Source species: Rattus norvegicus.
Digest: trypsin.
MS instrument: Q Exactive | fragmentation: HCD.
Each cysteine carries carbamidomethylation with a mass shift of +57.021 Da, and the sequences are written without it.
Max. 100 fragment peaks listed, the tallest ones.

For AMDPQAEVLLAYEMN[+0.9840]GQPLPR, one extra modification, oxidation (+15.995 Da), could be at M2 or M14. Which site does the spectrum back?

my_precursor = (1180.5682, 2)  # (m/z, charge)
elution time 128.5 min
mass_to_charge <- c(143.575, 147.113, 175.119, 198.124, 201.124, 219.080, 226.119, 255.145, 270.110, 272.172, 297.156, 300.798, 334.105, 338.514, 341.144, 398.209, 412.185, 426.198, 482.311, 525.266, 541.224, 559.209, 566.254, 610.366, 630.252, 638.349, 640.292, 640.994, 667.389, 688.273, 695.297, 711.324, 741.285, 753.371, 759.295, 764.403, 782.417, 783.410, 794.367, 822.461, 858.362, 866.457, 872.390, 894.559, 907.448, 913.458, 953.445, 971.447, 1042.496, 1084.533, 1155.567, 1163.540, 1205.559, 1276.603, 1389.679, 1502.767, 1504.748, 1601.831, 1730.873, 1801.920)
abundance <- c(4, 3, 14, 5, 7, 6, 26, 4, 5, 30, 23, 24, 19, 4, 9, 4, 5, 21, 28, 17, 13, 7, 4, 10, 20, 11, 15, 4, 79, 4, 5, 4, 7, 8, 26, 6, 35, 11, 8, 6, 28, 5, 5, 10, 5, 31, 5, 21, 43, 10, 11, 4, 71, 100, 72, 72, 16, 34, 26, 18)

Position of the modification: M2. Written out: AM[+15.9949]DPQAEVLLAYEMN[+0.9840]GQPLPR. M2 fits y11 at 1276.603, y12 at 1389.679 and y13 at 1502.767; the alternative, M14, fails to.

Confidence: 99%
Annotation: 175.119 y1, 198.124 int(PQ-28), 219.080 b2, 226.119 int(PQ), 255.145 y2-17, 270.110 b3-64, 272.172 y2, 297.156 int(PQA), 334.105 b3, 341.144 int(DPQ), 412.185 int(DPQA), 426.198 int(PQAE), 482.311 y4, 525.266 int(PQAEV), 559.209 b5, 566.254 b6-64, 610.366 y5, 630.252 b6, 638.349 int(PQAEVL), 667.389 y6, 695.297 b7-64, 741.285 b7-18, 759.295 b7, 782.417 y7, 794.367 b8-64, 858.362 b8, 907.448 b9-64, 913.458 y8, 953.445 b9-18, 971.447 b9, 1042.496 y9, 1084.533 b10, 1155.567 b11, 1205.559 y10, 1276.603 y11, 1389.679 y12, 1502.767 y13, 1601.831 y14, 1730.873 y15, 1801.920 y16